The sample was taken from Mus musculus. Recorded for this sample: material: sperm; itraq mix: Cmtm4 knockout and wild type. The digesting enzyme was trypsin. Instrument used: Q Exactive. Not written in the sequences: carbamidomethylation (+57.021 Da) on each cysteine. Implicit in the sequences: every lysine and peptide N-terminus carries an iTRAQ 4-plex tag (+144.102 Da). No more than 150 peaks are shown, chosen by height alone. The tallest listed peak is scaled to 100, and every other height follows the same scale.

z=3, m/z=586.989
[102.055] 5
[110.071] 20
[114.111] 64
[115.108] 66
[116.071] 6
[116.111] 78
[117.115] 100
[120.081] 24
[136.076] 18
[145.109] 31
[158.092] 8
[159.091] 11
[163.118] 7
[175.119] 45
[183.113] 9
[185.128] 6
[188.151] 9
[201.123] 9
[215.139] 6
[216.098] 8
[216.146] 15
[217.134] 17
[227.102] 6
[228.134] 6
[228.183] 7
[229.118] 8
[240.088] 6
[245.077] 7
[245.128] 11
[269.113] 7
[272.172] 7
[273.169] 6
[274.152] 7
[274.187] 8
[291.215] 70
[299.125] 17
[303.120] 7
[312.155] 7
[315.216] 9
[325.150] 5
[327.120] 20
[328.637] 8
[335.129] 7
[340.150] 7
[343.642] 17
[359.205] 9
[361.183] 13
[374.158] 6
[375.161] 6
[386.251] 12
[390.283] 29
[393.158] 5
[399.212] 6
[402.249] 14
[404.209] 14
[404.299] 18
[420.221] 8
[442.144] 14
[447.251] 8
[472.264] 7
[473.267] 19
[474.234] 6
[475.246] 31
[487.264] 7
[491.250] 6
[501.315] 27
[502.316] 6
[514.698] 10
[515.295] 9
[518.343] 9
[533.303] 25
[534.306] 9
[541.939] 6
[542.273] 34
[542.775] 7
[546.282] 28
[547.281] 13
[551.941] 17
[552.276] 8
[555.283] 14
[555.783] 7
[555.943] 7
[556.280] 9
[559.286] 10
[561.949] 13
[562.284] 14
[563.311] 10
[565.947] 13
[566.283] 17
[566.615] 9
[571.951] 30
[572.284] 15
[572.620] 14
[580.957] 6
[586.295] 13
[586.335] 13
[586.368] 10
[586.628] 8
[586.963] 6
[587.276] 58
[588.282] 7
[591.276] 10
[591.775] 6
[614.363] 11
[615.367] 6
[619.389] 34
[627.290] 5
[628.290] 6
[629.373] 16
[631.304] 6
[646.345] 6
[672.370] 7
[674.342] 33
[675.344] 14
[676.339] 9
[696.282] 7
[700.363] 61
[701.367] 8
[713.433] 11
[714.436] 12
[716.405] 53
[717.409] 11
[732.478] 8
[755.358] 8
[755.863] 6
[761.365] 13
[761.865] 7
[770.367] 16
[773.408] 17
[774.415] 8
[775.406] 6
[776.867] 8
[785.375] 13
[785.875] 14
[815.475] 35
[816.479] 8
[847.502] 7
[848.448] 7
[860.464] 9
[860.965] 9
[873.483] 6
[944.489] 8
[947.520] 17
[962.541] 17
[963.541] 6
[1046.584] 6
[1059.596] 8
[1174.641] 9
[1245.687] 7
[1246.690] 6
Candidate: ESPELPFVSQVQVR (99%)
Mods: only the fixed ones; Molecular formula: C76[13C]3H127N20[15N]O24; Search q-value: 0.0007; Source protein: SPATA31 subfamily H member 1 (Spata31h1, A0A1W2P6U8); Protein positions: 687-700; Taxon: Mus musculus; Precursor neutral mass: 1757.945 Da; Order not fixed by the main ion series: P3-L5
Peak annotations: 102.055 = imm E, 114.111 = reporter ion, 115.108 = reporter ion, 116.111 = reporter ion, 117.115 = reporter ion, 120.081 = imm F, 145.109 = intact tag, 158.092 = y1-NH3, 175.119 = y1, 274.152 = b1, 274.187 = y2, 361.183 = b2, 402.249 = y3, 501.315 = y4, 502.316 = y4 M+1, 559.286 = internal-PFVSQ, 629.373 = y5, 672.370 = a5, 700.363 = b5, 701.367 = b5 M+1, 716.405 = y6, 717.409 = y6 M+1, 815.475 = y7, 816.479 = y7 M+1, 944.489 = b7, 962.541 = y8, 963.541 = y8 M+1, 1059.596 = y9